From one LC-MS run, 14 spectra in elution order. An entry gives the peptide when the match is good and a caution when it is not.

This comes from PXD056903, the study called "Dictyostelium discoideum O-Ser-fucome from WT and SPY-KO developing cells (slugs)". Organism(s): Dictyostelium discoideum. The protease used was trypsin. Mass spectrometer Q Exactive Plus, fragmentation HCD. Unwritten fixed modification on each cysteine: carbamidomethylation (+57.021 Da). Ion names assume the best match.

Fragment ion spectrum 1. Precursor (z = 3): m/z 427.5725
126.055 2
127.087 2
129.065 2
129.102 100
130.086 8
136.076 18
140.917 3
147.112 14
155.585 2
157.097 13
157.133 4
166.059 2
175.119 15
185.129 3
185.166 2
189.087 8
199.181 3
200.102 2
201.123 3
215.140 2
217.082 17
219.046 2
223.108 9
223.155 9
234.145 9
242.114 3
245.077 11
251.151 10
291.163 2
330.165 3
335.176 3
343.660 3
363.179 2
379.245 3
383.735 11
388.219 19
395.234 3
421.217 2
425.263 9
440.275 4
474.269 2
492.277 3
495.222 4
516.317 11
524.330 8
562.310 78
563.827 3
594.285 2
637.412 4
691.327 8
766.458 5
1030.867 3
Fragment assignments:
129.102: a2
130.086: y1-NH3
147.112: y1
157.097: b2
217.082: internal-DE-CO
223.155: internal-IH-CO
234.145: y2
242.114: internal-PGS
245.077: internal-DE
251.151: internal-IH
291.163: y3
379.245: internal-HIK
383.735: y7^2
388.219: y4
440.275: y8^2
495.222: internal-DEIH
516.317: y5
562.310: y10^2
766.458: y7
Best candidate: GVDEIHIKPGSK at M+1 99%
Backbone bonds with an ion: 8 of 11
Protein's organism: Dictyostelium discoideum

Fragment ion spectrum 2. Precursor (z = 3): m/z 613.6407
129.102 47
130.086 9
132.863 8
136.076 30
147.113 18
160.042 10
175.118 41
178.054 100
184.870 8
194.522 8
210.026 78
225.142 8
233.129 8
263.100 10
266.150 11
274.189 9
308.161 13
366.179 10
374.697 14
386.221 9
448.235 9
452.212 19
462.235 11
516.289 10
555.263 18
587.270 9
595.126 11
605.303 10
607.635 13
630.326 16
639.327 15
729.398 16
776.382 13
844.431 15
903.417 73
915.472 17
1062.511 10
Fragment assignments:
175.118: y1
462.235: b8^2
516.289: y5
555.263: b10^2
607.635: parent-NH3^3
630.326: y6
639.327: b6
729.398: y7
776.382: b7
844.431: y8
915.472: y9
1062.511: y10
Best candidate: N[Deamidated]GVRPNHFADVNGGNIR at M+1 70% / NGVRPN[Deamidated]HFADVNGGNIR at M+1 20%
Protein's organism: Dictyostelium discoideum

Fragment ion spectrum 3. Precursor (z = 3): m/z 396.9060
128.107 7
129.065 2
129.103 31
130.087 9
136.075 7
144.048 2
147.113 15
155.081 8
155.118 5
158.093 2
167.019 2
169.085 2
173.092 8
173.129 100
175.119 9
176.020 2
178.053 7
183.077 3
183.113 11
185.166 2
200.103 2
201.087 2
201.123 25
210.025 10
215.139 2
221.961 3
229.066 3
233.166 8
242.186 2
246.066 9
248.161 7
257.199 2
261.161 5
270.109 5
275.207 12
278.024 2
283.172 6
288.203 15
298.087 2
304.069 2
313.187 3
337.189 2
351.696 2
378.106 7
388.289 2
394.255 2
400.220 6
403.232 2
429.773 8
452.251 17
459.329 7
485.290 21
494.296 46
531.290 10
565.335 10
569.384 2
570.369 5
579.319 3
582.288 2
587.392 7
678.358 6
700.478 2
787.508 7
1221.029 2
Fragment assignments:
129.103: y1-H2O
130.087: y1-NH3
147.113: y1
173.092: internal-EA-CO
173.129: a2
183.077: internal-EA-H2O
183.113: b2-H2O
200.103: internal-QA
201.087: internal-EA
201.123: b2
242.186: internal-IK
257.199: y2-H2O
275.207: y2
313.187: internal-LQA
388.289: y3
394.255: y7^2
400.220: internal-ASLQ
429.773: y8^2
459.329: y4
485.290: y9-H2O^2
494.296: y9^2
587.392: y5
700.478: y6
787.508: y7
Best candidate: SIEASLQAIKK at M+1 99%
Backbone bonds with an ion: 9 of 10
Protein's organism: Dictyostelium discoideum

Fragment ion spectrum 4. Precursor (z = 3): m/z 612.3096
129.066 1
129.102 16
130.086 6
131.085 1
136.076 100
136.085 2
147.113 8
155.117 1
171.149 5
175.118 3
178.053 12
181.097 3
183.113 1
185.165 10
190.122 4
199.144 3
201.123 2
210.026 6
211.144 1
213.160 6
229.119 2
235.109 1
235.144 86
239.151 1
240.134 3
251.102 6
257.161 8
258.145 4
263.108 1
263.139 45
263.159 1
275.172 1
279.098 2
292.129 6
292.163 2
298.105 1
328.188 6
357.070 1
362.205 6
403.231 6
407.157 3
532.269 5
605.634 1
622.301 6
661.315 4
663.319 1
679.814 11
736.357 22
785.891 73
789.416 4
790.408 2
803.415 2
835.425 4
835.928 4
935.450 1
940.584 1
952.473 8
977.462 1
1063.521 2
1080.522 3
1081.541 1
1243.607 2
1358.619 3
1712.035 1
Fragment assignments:
129.066: internal-GA
129.102: y1-H2O
130.086: y1-NH3
136.076: imm. Y
147.113: y1
171.149: internal-VV-CO
185.165: internal-VL-CO
199.144: internal-VV
201.123: internal-LD-CO
213.160: internal-VL
229.119: internal-LD
235.144: a2
251.102: internal-DY-CO
257.161: y2-H2O
258.145: y2-NH3
263.139: b2
275.172: y2
279.098: internal-DY
292.129: internal-YQ
292.163: internal-YK
328.188: internal-VLD
362.205: b3
403.231: y4
407.157: internal-DYQ
532.269: y5
605.634: parent-H2O^3
622.301: y10^2
661.315: y6
679.814: y11^2
736.357: y12^2
785.891: y13^2
789.416: y7
835.425: y14^2
835.928: y14^2 iso1
935.450: y8-NH3
952.473: y8
1080.522: y9
1243.607: y10
1358.619: y11
Best candidate: YVVLDYQYKEEGAQK at M+2 99%
Backbone bonds with an ion: 13 of 14
Protein's organism: Dictyostelium discoideum

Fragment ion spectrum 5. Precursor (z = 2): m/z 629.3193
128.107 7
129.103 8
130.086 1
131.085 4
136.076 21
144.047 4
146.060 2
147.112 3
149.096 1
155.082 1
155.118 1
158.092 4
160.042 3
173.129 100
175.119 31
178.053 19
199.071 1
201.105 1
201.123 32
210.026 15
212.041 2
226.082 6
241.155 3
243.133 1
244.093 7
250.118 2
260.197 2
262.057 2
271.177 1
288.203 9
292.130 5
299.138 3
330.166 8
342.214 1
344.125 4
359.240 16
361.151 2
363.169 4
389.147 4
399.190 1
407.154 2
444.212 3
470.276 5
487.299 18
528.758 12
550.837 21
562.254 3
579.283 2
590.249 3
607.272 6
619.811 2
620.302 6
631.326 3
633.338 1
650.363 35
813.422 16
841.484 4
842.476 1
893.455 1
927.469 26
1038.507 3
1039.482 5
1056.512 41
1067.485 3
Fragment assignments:
136.076: imm. Y
158.092: y1-NH3
173.129: a2
175.119: y1
201.123: b2
226.082: internal-EN-H2O
243.133: internal-IE
244.093: internal-EN
271.177: y2-NH3
288.203: y2
292.130: internal-YQ
330.166: b3
342.214: y3-NH3
359.240: y3
363.169: internal-YQA
389.147: internal-ENY-H2O
407.154: internal-ENY
444.212: b4
470.276: y4-NH3
487.299: y4
528.758: y8^2
590.249: b5-NH3
607.272: b5
619.811: parent-H2O^2
620.302: parent-NH3^2
633.338: y5-NH3
650.363: y5
813.422: y6
927.469: y7
1038.507: y8-H2O
1039.482: y8-NH3
1056.512: y8
Best candidate: SIENYYQAIR at M+1 99%
Backbone bonds with an ion: 8 of 9
Protein's organism: Dictyostelium discoideum

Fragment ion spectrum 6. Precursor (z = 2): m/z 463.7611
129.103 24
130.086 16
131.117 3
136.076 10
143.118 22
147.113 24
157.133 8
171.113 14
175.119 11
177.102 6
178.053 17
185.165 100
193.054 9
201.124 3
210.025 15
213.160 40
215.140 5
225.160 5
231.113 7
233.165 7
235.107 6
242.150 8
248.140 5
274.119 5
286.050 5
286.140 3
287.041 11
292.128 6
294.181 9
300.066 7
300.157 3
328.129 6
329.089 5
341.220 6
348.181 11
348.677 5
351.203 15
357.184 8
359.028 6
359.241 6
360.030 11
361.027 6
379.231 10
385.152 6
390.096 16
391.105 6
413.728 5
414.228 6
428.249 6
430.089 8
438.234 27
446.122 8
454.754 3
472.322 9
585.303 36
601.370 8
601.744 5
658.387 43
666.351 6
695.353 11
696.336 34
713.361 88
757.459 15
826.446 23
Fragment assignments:
129.103: y1-H2O
130.086: y1-NH3
147.113: y1
185.165: a2
213.160: b2
235.107: internal-FS
242.150: internal-LQ
274.119: internal-FSG-H2O
292.128: internal-FSG
294.181: y2
341.220: b3
348.181: y6-H2O^2
351.203: y3
357.184: y6^2
413.728: y7^2
414.228: y7^2 iso1
438.234: y4
585.303: y5
695.353: y6-H2O
696.336: y6-NH3
713.361: y6
826.446: y7
Best candidate: VLQFSGFK at M+1 99%
Backbone bonds with an ion: 7 of 7
Protein's organism: Dictyostelium discoideum

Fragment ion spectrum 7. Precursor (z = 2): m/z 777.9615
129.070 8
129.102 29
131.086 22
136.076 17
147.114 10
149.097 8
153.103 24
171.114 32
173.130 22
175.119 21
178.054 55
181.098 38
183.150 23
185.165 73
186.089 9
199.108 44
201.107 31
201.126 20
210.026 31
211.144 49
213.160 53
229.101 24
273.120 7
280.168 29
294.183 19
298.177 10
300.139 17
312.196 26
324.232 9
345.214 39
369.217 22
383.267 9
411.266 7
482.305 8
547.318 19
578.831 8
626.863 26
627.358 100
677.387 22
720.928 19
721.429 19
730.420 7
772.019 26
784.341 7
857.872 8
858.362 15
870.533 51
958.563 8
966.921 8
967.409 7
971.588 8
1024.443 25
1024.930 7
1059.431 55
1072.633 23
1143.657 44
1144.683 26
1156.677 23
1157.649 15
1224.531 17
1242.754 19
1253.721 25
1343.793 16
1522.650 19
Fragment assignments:
129.102: y1-H2O
147.114: y1
183.150: a2
211.144: b2
280.168: internal-PTV-H2O
294.183: b3-H2O
298.177: internal-PTV
312.196: b3
324.232: internal-PII
345.214: y3
369.217: internal-PTVA
383.267: a4
411.266: b4
482.305: b5
547.318: y5
720.928: y14^2
721.429: y14^2 iso1
870.533: y8
971.588: y9
1072.633: y10
1143.657: y11
1242.754: y12
1343.793: y13
Best candidate: IPTVATTPIITTPTK at M+1 99%
Backbone bonds with an ion: 10 of 14
Protein's organism: Dictyostelium discoideum

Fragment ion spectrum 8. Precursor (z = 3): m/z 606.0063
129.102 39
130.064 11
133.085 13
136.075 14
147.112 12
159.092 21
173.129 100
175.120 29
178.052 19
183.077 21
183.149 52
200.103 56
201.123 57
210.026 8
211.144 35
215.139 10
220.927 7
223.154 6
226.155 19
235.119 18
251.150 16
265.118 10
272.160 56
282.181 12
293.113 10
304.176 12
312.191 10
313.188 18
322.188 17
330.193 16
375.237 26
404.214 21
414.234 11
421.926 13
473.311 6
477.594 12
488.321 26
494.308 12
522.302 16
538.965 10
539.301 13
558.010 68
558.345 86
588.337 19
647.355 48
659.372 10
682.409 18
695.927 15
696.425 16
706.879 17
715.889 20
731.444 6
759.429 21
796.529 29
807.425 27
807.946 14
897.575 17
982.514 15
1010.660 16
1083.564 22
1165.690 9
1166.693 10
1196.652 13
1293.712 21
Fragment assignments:
159.092: imm. W
173.129: a2
175.120: y1
201.123: b2
272.160: b3
312.191: internal-PLT
313.188: y5^2
322.188: internal-AIH
375.237: y3
488.321: y4
494.308: a5
522.302: b5
538.965: y14^3
539.301: y14^3 iso1
647.355: y11^2
682.409: y6
706.879: y12-H2O^2
715.889: y12^2
807.946: y14^2
982.514: y8
1083.564: y9
1196.652: y10
1293.712: y11
Best candidate: SIAIHPLTWNGHISLR at M+1 99%
Backbone bonds with an ion: 12 of 15
Protein's organism: Dictyostelium discoideum

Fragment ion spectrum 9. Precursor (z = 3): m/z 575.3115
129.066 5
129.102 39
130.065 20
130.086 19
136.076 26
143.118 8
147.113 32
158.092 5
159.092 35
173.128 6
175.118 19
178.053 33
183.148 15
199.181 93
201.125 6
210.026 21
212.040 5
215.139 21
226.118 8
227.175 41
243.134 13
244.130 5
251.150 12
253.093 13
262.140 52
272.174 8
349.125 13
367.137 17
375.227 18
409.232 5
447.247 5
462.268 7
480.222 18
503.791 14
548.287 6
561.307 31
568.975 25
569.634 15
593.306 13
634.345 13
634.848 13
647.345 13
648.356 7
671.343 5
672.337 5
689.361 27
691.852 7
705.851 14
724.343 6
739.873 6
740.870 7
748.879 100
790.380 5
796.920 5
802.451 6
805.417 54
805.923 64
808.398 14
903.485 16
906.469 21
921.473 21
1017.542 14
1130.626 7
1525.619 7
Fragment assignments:
129.102: y1-H2O
130.086: y1-NH3
147.113: y1
159.092: imm. W
199.181: a2
215.139: internal-TL
227.175: b2
244.130: y2-H2O
251.150: internal-HL
253.093: internal-DH
262.140: y2
367.137: internal-NDH
375.227: y3
480.222: internal-LNDH
561.307: y4
568.975: parent-H2O^3
593.306: b5
634.345: y10^2
634.848: y10^2 iso1
671.343: y5-H2O
672.337: y5-NH3
689.361: y5
691.852: y11^2
739.873: y12-H2O^2
748.879: y12^2
796.920: y13-NH3^2
802.451: y6
805.417: y13^2
805.923: y13^2 iso1
903.485: y7
921.473: b8
1017.542: y8
1130.626: y9
Best candidate: ILNDHLNTLQWIDK at M+1 99%
Backbone bonds with an ion: 13 of 13
Protein's organism: Dictyostelium discoideum

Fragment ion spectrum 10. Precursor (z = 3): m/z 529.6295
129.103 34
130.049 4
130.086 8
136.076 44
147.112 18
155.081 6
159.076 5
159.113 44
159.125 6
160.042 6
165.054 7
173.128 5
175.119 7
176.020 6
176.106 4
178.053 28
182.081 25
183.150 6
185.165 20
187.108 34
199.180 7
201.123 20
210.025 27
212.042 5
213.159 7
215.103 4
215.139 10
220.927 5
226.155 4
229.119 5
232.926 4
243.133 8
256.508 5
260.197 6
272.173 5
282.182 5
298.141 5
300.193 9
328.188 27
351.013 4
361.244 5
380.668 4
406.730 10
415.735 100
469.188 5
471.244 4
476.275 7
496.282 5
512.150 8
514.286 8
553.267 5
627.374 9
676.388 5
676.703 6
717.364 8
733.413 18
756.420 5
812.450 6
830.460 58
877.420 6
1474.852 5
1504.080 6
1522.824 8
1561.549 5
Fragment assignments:
129.103: y1-H2O
130.086: y1-NH3
147.112: y1
155.081: internal-PG
159.076: internal-GT
159.113: a2
173.128: internal-TV-CO
185.165: internal-VL-CO
187.108: b2
201.123: internal-TV
213.159: internal-VL
215.103: internal-VD
215.139: internal-TI
229.119: internal-DL
243.133: internal-LE
260.197: y2
282.182: b3-H2O
300.193: b3
328.188: internal-LVD
361.244: y3
406.730: y8-H2O^2
415.735: y8^2
471.244: y9-H2O^2
476.275: y4
496.282: b5-H2O
514.286: b5
627.374: b6
676.388: y6
733.413: y7
756.420: b7
812.450: y8-H2O
830.460: y8
Best candidate: SVLVDLEPGTVDTIK at M+1 99%
Backbone bonds with an ion: 11 of 14
Protein's organism: Dictyostelium discoideum

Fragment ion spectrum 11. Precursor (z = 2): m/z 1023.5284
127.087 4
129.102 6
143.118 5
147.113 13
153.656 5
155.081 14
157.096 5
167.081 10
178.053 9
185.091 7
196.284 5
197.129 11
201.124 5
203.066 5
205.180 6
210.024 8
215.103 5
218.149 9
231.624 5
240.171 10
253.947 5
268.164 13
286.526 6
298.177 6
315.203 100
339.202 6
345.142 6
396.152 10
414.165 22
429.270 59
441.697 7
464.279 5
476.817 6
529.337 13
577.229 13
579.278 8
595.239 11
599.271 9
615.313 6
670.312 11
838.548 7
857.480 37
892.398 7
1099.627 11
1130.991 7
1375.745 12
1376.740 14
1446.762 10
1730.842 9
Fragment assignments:
127.087: internal-PG-CO
129.102: y1-H2O
147.113: y1
155.081: internal-PG
157.096: internal-SP-CO
167.081: internal-SP-H2O
185.091: internal-SP
197.129: internal-PV
201.124: y2-NH3
203.066: b2
218.149: y2
268.164: internal-PGL
298.177: y3-NH3
315.203: y3
339.202: internal-PGLA
529.337: y5
599.271: b6
615.313: internal-PGLAFE
670.312: b7
838.548: y8
857.480: y17^2
1099.627: y11
1375.745: y13
1376.740: y13 iso1
1446.762: y14
1730.842: b17
Best candidate: SDEPGLAFESSSPVITIPAK at M+1 99%
Backbone bonds with an ion: 10 of 19
Protein's organism: Dictyostelium discoideum

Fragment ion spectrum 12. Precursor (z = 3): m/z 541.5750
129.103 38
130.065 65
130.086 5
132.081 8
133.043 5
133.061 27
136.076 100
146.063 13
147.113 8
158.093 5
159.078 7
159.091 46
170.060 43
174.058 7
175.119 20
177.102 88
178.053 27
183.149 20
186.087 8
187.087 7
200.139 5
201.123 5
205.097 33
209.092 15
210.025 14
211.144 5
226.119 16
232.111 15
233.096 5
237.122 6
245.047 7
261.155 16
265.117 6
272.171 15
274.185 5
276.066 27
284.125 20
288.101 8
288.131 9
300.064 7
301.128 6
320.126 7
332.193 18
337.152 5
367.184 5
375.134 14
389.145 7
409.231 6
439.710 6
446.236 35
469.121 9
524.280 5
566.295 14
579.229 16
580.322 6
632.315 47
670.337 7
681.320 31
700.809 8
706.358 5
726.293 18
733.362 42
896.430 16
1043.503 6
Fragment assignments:
129.103: y1-H2O
130.086: y1-NH3
133.043: imm. C(cam)
136.076: imm. Y
147.113: y1
158.093: internal-NA-CO
159.091: imm. W
177.102: a2
186.087: internal-NA
187.087: b2-H2O
205.097: b2
237.122: internal-YT-CO
261.155: y2
265.117: internal-YT
276.066: internal-DC
301.128: internal-WN
320.126: b3
332.193: y3
367.184: y6^2
375.134: internal-DCV
439.710: y7-H2O^2
446.236: y4
579.229: b5
632.315: y5
726.293: b6
733.362: y6
896.430: y7
1043.503: y8
Best candidate: GFDCVFYTWNANK at M+1 99%
Backbone bonds with an ion: 10 of 12
Protein's organism: Dictyostelium discoideum

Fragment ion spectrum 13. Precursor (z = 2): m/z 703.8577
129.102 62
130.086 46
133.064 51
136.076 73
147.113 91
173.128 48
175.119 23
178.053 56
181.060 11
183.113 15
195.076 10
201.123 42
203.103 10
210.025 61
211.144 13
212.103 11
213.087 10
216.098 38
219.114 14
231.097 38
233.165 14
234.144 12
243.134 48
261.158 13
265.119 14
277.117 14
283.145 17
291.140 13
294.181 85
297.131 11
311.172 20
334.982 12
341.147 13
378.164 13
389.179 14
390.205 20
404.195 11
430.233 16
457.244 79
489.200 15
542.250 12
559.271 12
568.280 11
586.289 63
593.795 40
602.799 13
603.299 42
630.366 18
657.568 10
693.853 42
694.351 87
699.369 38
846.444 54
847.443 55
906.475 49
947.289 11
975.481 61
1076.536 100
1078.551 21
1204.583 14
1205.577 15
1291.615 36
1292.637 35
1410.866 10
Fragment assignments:
129.102: y1-H2O
130.086: y1-NH3
136.076: imm. Y
147.113: y1
173.128: a2
183.113: b2-H2O
201.123: b2
203.103: internal-TE-CO
213.087: internal-TE-H2O
216.098: internal-SQ
231.097: internal-TE
233.165: internal-FL-CO
243.134: internal-LE
261.158: internal-FL
277.117: internal-EF
294.181: y2
311.172: b3-H2O
378.164: internal-TEF
390.205: internal-EFL
430.233: b4
457.244: y3
542.250: b5-NH3
559.271: b5
568.280: y4-H2O
586.289: y4
593.795: y9-H2O^2
602.799: y9^2
603.299: y9^2 iso1
693.853: parent-H2O^2
694.351: parent-NH3^2
699.369: y5
846.444: y6
847.443: y6 iso1
975.481: y7
1076.536: y8
1204.583: y9
1205.577: y9 iso1
1291.615: y10
Best candidate: LSQTEFLEYFK at M+2 99%
Backbone bonds with an ion: 10 of 10
Protein's organism: Dictyostelium discoideum

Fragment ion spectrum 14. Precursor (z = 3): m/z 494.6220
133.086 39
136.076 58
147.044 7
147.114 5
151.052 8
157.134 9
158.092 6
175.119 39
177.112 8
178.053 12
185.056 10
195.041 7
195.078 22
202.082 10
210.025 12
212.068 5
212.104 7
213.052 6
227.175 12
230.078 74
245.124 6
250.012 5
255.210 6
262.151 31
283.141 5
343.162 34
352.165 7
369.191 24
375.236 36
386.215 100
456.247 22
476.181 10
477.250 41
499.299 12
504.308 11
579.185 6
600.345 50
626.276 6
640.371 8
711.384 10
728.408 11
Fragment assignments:
158.092: y1-NH3
175.119: y1
202.082: a2
212.068: b2-H2O
212.104: internal-PN
213.052: b2-NH3
227.175: internal-LL
230.078: b2
343.162: b3
369.191: y3-NH3
386.215: y3
456.247: b4
499.299: y4
504.308: y9-H2O^2
600.345: y5
640.371: b6
711.384: y6-NH3
728.408: y6
Best candidate: DNLLIALQTLPNR at M+1 99%
Backbone bonds with an ion: 9 of 12
Protein's organism: Dictyostelium discoideum